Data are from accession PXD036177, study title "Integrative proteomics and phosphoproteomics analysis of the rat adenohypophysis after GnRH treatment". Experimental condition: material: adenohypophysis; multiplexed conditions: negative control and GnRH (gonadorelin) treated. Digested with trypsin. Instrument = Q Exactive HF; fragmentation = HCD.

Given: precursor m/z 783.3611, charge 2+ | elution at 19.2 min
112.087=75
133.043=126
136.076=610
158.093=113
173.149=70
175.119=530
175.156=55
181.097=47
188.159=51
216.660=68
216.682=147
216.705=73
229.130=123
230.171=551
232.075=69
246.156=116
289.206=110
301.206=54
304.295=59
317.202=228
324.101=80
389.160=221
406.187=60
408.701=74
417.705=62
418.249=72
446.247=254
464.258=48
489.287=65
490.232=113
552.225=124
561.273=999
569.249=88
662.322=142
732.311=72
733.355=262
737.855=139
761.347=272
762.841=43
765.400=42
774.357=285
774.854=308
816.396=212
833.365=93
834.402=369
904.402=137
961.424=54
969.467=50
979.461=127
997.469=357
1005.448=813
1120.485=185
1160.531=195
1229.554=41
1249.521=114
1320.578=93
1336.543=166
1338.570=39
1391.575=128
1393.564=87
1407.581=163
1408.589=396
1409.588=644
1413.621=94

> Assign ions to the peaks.
112.087 imm(R-NH3) | 133.043 imm(C(cam)) | 136.076 imm(Y) | 158.093 y1-NH3 | 175.119 y1 | 229.130 y2-NH3 | 230.171 intact tag | 232.075 internal C[Carbamidomethyl]A | 246.156 y2 | 289.206 a1 | 317.202 b1 | 324.101 internal YC[Carbamidomethyl] | 389.160 y3-NH3 | 406.187 y3 | 418.249 a2 | 446.247 b2 | 552.225 y4-NH3 | 561.273 b3 | 569.249 y4 | 662.322 b4 | 732.311 y5 | 733.355 b5 | 774.357 precursor-H2O++ | 774.854 precursor-NH3++ | 816.396 b6-H2O | 833.365 y6 | 834.402 b6 | 904.402 y7 | 979.461 b7-H2O | 997.469 b7 | 1005.448 y8 | 1120.485 y9 | 1160.531 b8 | 1249.521 y10 | 1320.578 b9

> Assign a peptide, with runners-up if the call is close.
#1 [TMT6plex]-SEDTATYYC[Carbamidomethyl]AR (almost certain, 99%)

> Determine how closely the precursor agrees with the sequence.
The calculated m/z equals 783.3588; accordingly, the error equals +2.9 ppm.

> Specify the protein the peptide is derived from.
RCG21070 (rCG_21070, A6KDF8), residues 107 to 117 (other genes whose proteins hold it: 11).

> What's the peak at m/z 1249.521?
The signal at m/z 1249.521 corresponds to y10, namely the last 10 residues (EDTATYYCAR), charge 1+.